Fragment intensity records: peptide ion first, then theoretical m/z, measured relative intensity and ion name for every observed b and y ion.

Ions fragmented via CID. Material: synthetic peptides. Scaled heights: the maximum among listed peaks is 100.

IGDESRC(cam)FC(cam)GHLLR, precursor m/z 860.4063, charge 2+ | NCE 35
286.14 1 b_3
288.20 2 y_2
401.29 2 y_3
409.68 1 b_7 2+
415.18 1 b_4
483.21 1 b_8 2+
502.21 1 b_5
531.75 2 y_8 2+
538.35 5 y_4
563.23 1 b_9 2+
591.74 1 b_10 2+
595.37 8 y_5
609.80 2 y_9 2+
653.32 59 y_10 2+
658.32 5 b_6
660.27 17 b_11 2+
716.81 13 b_12 2+
717.84 100 y_11 2+
755.40 9 y_6
773.35 10 b_13 2+
775.35 9 y_12 2+
803.86 3 y_13 2+
818.35 2 b_7
902.47 8 y_7
965.41 3 b_8
1062.50 19 y_8
1125.45 2 b_9
1182.47 5 b_10
1218.60 1 y_9
1305.63 1 y_10
1319.53 3 b_11
1432.61 1 b_12
1545.69 11 b_13
1549.70 1 y_12

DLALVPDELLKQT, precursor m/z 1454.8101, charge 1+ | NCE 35
413.24 1 b_4
489.30 2 y_4
512.31 4 b_5
602.39 3 y_5
609.36 1 b_6
724.39 1 b_7
731.43 10 y_6
846.46 1 y_7
853.43 5 b_8
943.51 85 y_8
966.51 18 b_9
1042.58 12 y_9
1079.60 23 b_10
1155.66 7 y_10
1207.69 8 b_11
1226.70 8 y_11
1335.75 100 b_12
1339.78 27 y_12

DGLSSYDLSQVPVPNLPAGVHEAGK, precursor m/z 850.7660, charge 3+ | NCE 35
271.14 1 y_5 2+
275.17 1 y_3
286.14 3 b_3
320.67 1 y_6 2+
349.19 1 y_7 2+
373.17 4 b_4
384.70 1 y_8 2+
404.21 1 y_4
433.23 13 y_9 2+
460.20 2 b_5
489.77 3 y_10 2+
541.27 4 y_5
546.79 1 y_11 2+
595.32 78 y_12 2+
623.27 8 b_6
640.34 1 y_6
644.85 3 y_13 2+
693.38 74 y_14 2+
697.36 4 y_7
738.29 6 b_7
742.91 30 y_15 2+
768.40 4 y_8
806.94 10 y_16 2+
865.45 30 y_9
907.00 17 y_18 2+
938.41 5 b_9
964.52 42 y_19 2+
978.54 4 y_10
1046.05 40 y_20 2+
1066.47 10 b_10
1089.56 48 y_21 2+
1092.58 2 y_11
1133.08 100 y_22 2+
1138.56 2 b_22 2+
1165.54 42 b_11
1174.08 2 b_23 2+
1189.62 17 y_23 2+
1189.63 17 y_12
1202.59 3 b_24 2+
1218.13 1 y_24 2+
1262.59 1 b_12
1288.70 1 y_13
1361.66 23 b_13
1385.75 7 y_14
1458.71 1 b_14
1484.82 1 y_15
1572.75 1 b_15
1612.88 1 y_16
1685.84 3 b_16
1782.89 1 b_17

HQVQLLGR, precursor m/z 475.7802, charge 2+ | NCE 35
175.12 2 y_1
232.14 8 y_2
247.13 1 b_4 2+
266.12 25 b_2
293.69 1 y_5 2+
343.22 1 y_6 2+
345.22 8 y_3
360.21 1 b_6 2+
365.19 6 b_3
388.72 1 b_7 2+
407.25 4 y_7 2+
458.31 100 y_4
493.25 3 b_4
586.37 27 y_5
606.34 4 b_5
685.44 100 y_6
719.42 5 b_6
776.44 2 b_7
813.49 49 y_7

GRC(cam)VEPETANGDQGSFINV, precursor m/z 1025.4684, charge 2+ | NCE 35
345.21 2 y_3
374.16 4 b_3
473.23 10 b_4
492.28 5 y_4
579.31 1 y_5
586.26 1 b_11 2+
602.27 76 b_5
636.34 4 y_6
643.78 1 b_12 2+
699.32 3 b_6
736.32 3 b_14 2+
764.39 15 y_7
779.83 4 b_15 2+
828.37 22 b_7
853.37 17 b_16 2+
879.42 6 y_8
909.91 100 b_17 2+
929.41 15 b_8
936.44 14 y_9
966.93 32 b_18 2+
996.96 7 y_18 2+
1000.45 34 b_9
1050.49 9 y_10
1114.49 21 b_10
1121.52 10 y_11
1171.52 5 b_11
1222.57 8 y_12
1286.54 29 b_12
1351.61 2 y_13
1414.60 17 b_13
1448.67 63 y_14
1471.62 6 b_14
1558.66 8 b_15
1577.71 7 y_15
1676.78 1 y_16
1705.72 9 b_16
1818.81 4 b_17
1836.81 3 y_17

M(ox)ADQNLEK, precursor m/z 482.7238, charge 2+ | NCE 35
147.11 15 y_1
219.08 28 b_2
252.14 2 y_4 2+
276.16 38 y_2
316.17 5 y_5 2+
334.11 12 b_3
373.69 9 y_6 2+
389.24 15 y_3
409.21 5 y_7 2+
462.17 16 b_4
503.28 18 y_4
576.21 8 b_5
631.34 33 y_5
689.29 100 b_6
746.37 97 y_6
817.41 31 y_7
818.33 27 b_7

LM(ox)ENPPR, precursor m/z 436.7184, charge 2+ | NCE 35
175.12 3 y_1
242.14 1 y_4 2+
261.13 27 b_2
272.17 5 y_2
306.66 1 y_5 2+
369.22 59 y_3
380.18 19 y_6 2+
390.17 11 b_3
483.27 25 y_4
504.21 28 b_4
601.27 2 b_5
612.31 100 y_5
698.32 1 b_6
759.35 6 y_6

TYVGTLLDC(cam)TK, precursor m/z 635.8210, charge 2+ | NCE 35
248.16 3 y_2
265.12 50 b_2
364.19 21 b_3
375.20 1 y_6 2+
408.19 20 y_3
421.21 4 b_4
425.72 1 y_7 2+
454.23 1 y_8 2+
503.77 44 y_9 2+
522.26 7 b_5
523.22 44 y_4
585.30 4 y_10 2+
635.34 1 b_6
636.30 1 y_5
748.42 15 b_7
749.39 28 y_6
850.43 15 y_7
863.45 9 b_8
907.46 96 y_8
1006.52 100 y_9
1023.48 2 b_9
1124.53 4 b_10
1169.59 1 y_10

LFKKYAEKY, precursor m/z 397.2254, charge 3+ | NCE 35
182.08 100 y_1
195.13 1 b_3 2+
255.63 1 y_4 2+
259.18 5 b_4 2+
261.16 8 b_2
310.18 20 y_2
337.16 11 y_5 2+
340.71 10 b_5 2+
389.25 94 b_3
401.21 1 y_6 2+
439.22 8 y_3
465.26 85 y_7 2+
504.80 32 b_8 2+
510.26 11 y_4
517.35 8 b_4
538.79 61 y_8 2+
673.32 4 y_5
680.41 7 b_5
751.45 1 b_6
801.41 4 y_6
880.49 2 b_7

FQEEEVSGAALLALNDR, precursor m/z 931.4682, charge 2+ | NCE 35
290.15 4 y_2
404.19 15 y_3
405.18 6 b_3
443.26 4 y_8 2+
507.29 15 y_10 2+
517.27 25 y_4
534.22 10 b_4
588.31 51 y_5
600.34 8 y_12 2+
663.26 14 b_5
701.39 40 y_6
729.38 7 y_14 2+
762.33 19 b_6
814.48 80 y_7
849.36 10 b_7
885.52 100 y_8
956.55 16 y_9
977.42 10 b_9
1013.57 30 y_10
1048.46 47 b_10
1100.61 74 y_11
1161.54 11 b_11
1199.67 11 y_12
1274.63 76 b_12
1328.72 11 y_13
1345.66 12 b_13
1457.76 7 y_14
1458.75 21 b_14
1714.86 5 y_16

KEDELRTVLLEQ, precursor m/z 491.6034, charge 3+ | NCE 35
147.08 7 y_1
187.09 1 b_3 2+
258.14 4 b_2
276.12 3 y_2
308.15 1 b_5 2+
373.17 1 b_3
386.20 1 b_6 2+
389.20 2 y_3
429.76 1 y_7 2+
486.26 1 b_8 2+
486.30 1 y_8 2+
502.21 1 b_4
502.29 1 y_4
542.80 11 b_9 2+
550.82 1 y_9 2+
599.35 33 b_10 2+
601.36 1 y_5
608.33 1 y_10 2+
615.30 1 b_5
663.87 100 b_11 2+
702.40 1 y_6
771.40 1 b_6
858.50 1 y_7
872.45 1 b_7
971.52 1 b_8
971.59 1 y_8
1084.60 1 b_9

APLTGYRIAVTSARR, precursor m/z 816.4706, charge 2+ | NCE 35
282.18 1 b_3
331.22 1 y_2
380.21 1 b_7 2+
383.23 1 b_4
402.26 1 y_3
437.27 1 y_8 2+
440.25 1 b_5
472.27 1 b_9 2+
489.29 1 y_4
515.32 1 y_9 2+
572.33 2 b_11 2+
590.34 1 y_5
596.85 1 y_10 2+
603.31 1 b_6
625.36 2 y_11 2+
651.36 1 b_13 2+
675.88 2 y_12 2+
689.41 1 y_6
729.41 45 b_14 2+
732.43 4 y_13 2+
759.41 18 b_7
760.44 11 y_7
872.50 2 b_8
873.53 3 y_8
943.54 2 b_9
1029.63 1 y_9
1042.60 3 b_10
1143.65 3 b_11
1192.69 1 y_10
1230.68 2 b_12
1249.71 1 y_11
1301.72 6 b_13
1457.82 100 b_14

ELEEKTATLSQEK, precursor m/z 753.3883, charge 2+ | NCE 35
243.13 2 b_2
276.16 4 y_2
353.19 1 y_6 2+
372.18 3 b_3
404.21 4 y_3
439.23 1 y_8 2+
491.25 37 y_4
501.22 7 b_4
503.28 10 y_9 2+
508.27 1 b_9 2+
567.80 19 y_10 2+
604.33 17 y_5
629.31 5 b_5
632.33 17 y_11 2+
688.87 34 y_12 2+
705.38 32 y_6
730.36 13 b_6
776.41 42 y_7
801.40 10 b_7
877.46 100 y_8
902.45 6 b_8
1005.56 33 y_9
1015.53 12 b_9
1102.56 4 b_10
1134.60 23 y_10
1230.62 5 b_11
1263.64 7 y_11
1359.66 9 b_12
1376.73 1 y_12